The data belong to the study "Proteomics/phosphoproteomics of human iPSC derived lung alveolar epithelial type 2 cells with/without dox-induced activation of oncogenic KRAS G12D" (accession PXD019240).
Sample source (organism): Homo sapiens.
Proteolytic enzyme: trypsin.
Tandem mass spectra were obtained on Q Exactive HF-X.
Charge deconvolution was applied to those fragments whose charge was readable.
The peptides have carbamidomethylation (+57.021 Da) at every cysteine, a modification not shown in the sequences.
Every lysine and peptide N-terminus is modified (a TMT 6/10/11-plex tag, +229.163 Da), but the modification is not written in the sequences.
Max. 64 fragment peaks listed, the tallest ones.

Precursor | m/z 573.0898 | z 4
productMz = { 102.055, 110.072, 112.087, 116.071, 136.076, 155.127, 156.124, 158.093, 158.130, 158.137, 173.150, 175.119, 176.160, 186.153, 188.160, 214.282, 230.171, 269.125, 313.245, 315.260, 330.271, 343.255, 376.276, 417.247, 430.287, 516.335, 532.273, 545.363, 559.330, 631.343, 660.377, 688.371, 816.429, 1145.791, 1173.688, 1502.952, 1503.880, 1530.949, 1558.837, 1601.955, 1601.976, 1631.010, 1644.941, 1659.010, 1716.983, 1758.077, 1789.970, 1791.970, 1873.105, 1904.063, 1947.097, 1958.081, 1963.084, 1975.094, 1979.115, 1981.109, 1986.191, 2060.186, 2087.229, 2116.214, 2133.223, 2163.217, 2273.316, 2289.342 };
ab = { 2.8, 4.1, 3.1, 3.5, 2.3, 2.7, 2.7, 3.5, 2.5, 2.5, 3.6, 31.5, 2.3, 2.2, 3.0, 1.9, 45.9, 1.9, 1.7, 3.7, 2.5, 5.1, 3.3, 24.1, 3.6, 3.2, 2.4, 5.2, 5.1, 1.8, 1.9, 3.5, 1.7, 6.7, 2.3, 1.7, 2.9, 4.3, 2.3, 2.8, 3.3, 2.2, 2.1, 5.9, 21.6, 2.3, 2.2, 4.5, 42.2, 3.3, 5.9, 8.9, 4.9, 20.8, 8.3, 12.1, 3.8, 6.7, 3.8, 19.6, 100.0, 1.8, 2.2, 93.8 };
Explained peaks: 175.119 [y1] | 417.247 [y3] | 532.273 [y4] | 631.343 [y5] | 1601.976 [y9] | 1947.097 [y12] | 343.255 [b1] | 430.287 [b2] | 559.330 [b3] | 688.371 [b4] | 816.429 [b5] | 1173.688 [b6] | 1530.949 [b7] | 1659.010 [b8] | 1758.077 [b9] | 1873.105 [b10] | 1986.191 [b11] | 158.093 [y1-NH3] | 315.260 [a1] | 660.377 [a4] | 1502.952 [a7] | 1631.010 [a8] | 2289.342 [parent] | 102.055 [Imm-E] | 112.087 [Imm-R-NH3] | 230.171 [cleaved tag]
Peptide candidates:
1) LSEEQKKQVDLER | 0.99
Mods: only the fixed ones
Formula: C91[13C]12H176N23[15N]3O31
Monoisotopic mass: 2288.3308 Da
Share of listed intensity explained: 52%
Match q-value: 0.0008
From protein: Periplakin (PPL, O60437)
Protein positions: 1315-1327
Observed mass: 2288.330 Da